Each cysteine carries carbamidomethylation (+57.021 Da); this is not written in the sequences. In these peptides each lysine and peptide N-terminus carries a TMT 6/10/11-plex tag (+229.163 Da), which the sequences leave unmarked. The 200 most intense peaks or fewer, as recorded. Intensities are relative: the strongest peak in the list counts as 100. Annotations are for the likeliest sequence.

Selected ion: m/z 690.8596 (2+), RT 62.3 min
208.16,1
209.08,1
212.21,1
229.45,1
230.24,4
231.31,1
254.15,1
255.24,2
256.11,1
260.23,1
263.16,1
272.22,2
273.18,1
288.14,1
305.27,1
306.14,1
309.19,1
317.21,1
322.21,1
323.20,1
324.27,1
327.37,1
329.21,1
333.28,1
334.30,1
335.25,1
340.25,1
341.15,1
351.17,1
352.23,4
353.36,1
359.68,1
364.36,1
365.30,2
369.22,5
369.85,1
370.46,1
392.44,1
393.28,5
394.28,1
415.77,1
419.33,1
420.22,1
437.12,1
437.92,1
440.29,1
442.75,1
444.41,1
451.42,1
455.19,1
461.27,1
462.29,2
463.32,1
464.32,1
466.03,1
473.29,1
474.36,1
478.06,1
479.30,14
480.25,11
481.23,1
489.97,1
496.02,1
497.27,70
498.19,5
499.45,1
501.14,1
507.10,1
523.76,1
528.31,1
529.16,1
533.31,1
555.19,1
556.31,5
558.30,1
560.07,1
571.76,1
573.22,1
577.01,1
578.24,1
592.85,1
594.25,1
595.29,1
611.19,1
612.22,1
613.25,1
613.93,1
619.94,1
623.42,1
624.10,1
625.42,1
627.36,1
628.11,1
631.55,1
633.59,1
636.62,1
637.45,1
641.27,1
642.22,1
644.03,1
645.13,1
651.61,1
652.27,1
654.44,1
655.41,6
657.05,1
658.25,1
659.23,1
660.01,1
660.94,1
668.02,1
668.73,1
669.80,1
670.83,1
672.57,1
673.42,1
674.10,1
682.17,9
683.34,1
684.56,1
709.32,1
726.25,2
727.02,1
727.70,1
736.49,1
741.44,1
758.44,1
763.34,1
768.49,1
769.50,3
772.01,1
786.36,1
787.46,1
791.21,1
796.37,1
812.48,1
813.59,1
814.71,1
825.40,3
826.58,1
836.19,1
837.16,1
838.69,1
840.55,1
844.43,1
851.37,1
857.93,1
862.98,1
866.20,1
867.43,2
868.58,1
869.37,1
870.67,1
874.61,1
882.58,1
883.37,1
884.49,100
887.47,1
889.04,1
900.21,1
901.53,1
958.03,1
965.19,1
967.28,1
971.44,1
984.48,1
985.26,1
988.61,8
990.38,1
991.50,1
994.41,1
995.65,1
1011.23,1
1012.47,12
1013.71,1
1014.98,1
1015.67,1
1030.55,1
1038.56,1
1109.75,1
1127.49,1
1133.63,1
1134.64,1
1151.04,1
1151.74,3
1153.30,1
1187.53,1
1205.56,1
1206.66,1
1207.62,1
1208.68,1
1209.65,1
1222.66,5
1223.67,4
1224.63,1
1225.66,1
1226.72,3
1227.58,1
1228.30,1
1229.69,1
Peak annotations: 272.22: y2; 352.23: y3-NH3; 353.36: y3-NH3 isotope; 369.22: y3; 393.28: b1; 394.28: b1 isotope; 479.30: y4-H2O; 497.27: y4; 498.19: y4 isotope; 556.31: b2; 655.41: b3; 682.17: p-H2O^2; 726.25: y6; 769.50: b4; 825.40: y7; 826.58: y7 isotope; 884.49: b5; 988.61: y8; 1012.47: b6
Best hit: YYVNDQPPR
Confidence in the match: firm, 99%
Other possibilities: none
Chemical formula: C60[13C]4H94N15[15N]O18; Theoretical neutral mass: 1379.7037 Da; Precursor error: +0.7 ppm; Bond coverage: 7 of 8; Source protein: Long chain acyl-CoA synthetase 7 (PAPYR_5786, A0ABQ8UL13); Neutral mass: 1379.705 Da; Stretches of unproven order: P8-R9

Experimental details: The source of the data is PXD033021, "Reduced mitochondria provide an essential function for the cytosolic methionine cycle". organism=Paratrimastix pyriformis. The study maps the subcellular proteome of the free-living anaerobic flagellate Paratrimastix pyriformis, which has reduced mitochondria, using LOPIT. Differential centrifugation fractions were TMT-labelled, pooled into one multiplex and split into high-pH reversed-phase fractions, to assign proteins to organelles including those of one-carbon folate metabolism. The sample: material: cells; tmt channels: differential centrifugation subcellular fractions (LOPIT). Proteolytic enzyme: trypsin. Instrument: Orbitrap Fusion (fragmentation by CID). Fragment m/z values are accurate only to about 0.5.